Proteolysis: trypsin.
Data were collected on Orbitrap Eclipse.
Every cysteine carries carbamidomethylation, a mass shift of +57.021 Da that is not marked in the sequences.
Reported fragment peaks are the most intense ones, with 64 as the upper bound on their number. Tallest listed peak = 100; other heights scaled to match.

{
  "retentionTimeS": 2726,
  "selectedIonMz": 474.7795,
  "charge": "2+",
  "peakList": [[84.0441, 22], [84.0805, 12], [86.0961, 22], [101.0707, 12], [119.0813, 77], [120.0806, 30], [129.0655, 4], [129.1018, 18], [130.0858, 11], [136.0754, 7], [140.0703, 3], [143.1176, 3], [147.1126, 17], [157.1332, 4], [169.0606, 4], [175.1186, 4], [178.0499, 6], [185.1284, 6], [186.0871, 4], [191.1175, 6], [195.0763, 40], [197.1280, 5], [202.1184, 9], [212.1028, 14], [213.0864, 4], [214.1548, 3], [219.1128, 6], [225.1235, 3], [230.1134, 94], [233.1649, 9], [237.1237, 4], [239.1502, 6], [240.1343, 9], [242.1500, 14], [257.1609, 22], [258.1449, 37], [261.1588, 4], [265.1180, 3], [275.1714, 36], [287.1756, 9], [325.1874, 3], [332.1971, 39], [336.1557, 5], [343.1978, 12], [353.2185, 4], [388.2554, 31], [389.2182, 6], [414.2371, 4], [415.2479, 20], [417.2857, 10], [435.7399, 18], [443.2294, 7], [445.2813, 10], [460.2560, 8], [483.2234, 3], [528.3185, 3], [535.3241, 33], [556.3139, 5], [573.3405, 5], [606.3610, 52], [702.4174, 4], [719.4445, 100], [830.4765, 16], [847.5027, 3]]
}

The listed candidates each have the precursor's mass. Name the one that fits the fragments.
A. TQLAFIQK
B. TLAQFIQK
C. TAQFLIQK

The answer is TQLAFIQK, option A.

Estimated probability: 0.99
Fragment assignments: Imm-Q-NH3 (84.04), Imm-K-NH3 (84.08), Imm-L/I (86.10), Imm-Q (101.07), Imm-F (120.08), y1-H2O (129.10), y1-NH3 (130.09), y1 (147.11), int. LA-CO (157.13), int. LA (185.13), int. AF-CO (191.12), a2 (202.12), b2-H2O (212.10), b2-NH3 (213.09), int. QL-CO (214.15), int. AF (219.11), b2 (230.11), int. FI-CO (233.16), int. QL (242.15), y2-H2O (257.16), y2-NH3 (258.14), int. FI (261.16), y2 (275.17), b3-H2O (325.19), int. LAF (332.20), b3 (343.20), y3 (388.26), int. FIQ (389.22), b4 (414.24), int. LAFI (445.28), int. QLAF (460.26), y4 (535.32), y5 (606.36), y6-NH3 (702.42), y6 (719.44), y7-NH3 (830.48), y7 (847.50)